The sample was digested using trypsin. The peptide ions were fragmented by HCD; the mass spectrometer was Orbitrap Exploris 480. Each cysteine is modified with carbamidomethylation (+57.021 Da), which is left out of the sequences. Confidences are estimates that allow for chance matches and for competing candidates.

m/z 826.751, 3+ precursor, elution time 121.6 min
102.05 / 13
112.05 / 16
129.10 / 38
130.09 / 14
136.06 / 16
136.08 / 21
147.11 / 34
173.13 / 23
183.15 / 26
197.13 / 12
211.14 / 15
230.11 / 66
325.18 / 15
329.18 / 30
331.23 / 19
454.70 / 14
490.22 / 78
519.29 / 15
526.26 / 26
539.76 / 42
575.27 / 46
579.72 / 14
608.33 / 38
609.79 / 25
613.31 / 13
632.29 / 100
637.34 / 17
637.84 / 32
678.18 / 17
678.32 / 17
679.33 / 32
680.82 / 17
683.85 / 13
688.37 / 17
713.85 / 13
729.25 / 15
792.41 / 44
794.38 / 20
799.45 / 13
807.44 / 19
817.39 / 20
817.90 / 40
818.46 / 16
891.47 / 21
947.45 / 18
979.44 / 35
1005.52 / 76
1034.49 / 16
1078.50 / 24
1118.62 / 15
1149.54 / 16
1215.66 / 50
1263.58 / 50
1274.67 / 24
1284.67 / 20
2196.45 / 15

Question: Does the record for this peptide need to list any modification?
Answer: The answer is no.

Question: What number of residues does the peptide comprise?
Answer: Residues: 24.

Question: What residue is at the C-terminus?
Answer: K, lysine.

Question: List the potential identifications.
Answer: {"DLHSGHFGGAVANPINVLCGMIAK": "confident"}

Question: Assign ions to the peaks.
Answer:
mz,ion
147.11,y1
331.23,y3
519.29,y5
679.33,y6
792.41,y7
891.47,y8
1005.52,y9
1118.62,y10
1215.66,y11
608.33,y11^2
454.70,b9^2
979.44,b10
490.22,b10^2
1078.50,b11
539.76,b11^2
1149.54,b12
575.27,b12^2
1263.58,b13
632.29,b13^2
680.82,b14^2
794.38,b16^2
129.10,y1-H2O
130.09,y1-NH3
183.15,PI-CO internal
211.14,PI internal
325.18,NPI internal